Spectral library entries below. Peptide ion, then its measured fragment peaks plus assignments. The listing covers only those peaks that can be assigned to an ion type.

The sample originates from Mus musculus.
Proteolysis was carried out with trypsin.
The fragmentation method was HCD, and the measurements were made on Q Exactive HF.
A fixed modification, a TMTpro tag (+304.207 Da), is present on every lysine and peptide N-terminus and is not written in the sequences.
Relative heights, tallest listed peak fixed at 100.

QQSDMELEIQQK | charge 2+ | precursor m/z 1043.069
	243.135 , 6 "internal EL"
	305.216 , 40 "tag ion"
	376.120 , 5 "internal DME"
	405.280 , 25 "a1"
	433.275 , 99 "b1"
	451.322 , 91 "y1"
	463.151 , 4 "internal SDME"
	533.341 , 7 "a2"
	561.334 , 46 "b2"
	561.371 , 5 "y2-H2O"
	562.355 , 19 "y2-NH3"
	579.382 , 46 "y2"
	648.369 , 22 "b3"
	689.432 , 12 "y3-H2O"
	690.414 , 39 "y3-NH3"
	707.441 , 57 "y3"
	746.370 , 6 "b4-NH3"
	763.395 , 94 "b4"
	820.527 , 37 "y4"
	866.440 , 7 "a5"
	894.435 , 26 "b5"
	949.569 , 26 "y5"
	995.485 , 18 "a6"
	1023.481 , 99 "b6"
	1034.555 , 6 "p-NH3^2+"
	1062.654 , 20 "y6"
	1108.570 , 7 "a7"
	1136.566 , 49 "b7"
	1237.615 , 16 "a8"
	1265.609 , 100 "b8"
	1322.738 , 18 "y8"
	1350.695 , 5 "a9"
	1378.695 , 28 "b9"
	1506.754 , 23 "b10"
	1524.799 , 8 "y10"
Confidence: near certain, 99%

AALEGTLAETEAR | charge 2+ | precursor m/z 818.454
	112.088 , 4 "imm R-NH3"
	158.093 , 20 "y1-NH3"
	175.120 , 61 "y1"
	229.131 , 17 "y2-NH3"
	231.099 , 6 "internal ET"
	246.157 , 82 "y2"
	305.216 , 15 "tag ion"
	348.259 , 19 "a1"
	376.253 , 53 "b1"
	419.295 , 4 "a2"
	447.291 , 39 "b2"
	476.249 , 54 "y4"
	532.382 , 5 "a3"
	560.377 , 28 "b3"
	605.294 , 7 "y5"
	676.330 , 18 "y6"
	689.420 , 30 "b4"
	746.442 , 7 "b5"
	789.415 , 6 "y7"
	829.479 , 16 "b6-H2O"
	847.490 , 32 "b6"
	890.463 , 13 "y8"
	929.472 , 4 "y9-H2O"
	942.564 , 5 "b7-H2O"
	947.485 , 100 "y9"
	960.576 , 13 "b7"
	1031.613 , 15 "b8"
	1058.522 , 4 "y10-H2O"
	1076.528 , 26 "y10"
	1160.651 , 4 "b9"
	1189.615 , 25 "y11"
	1260.650 , 52 "y12"
Confidence: near certain, 99%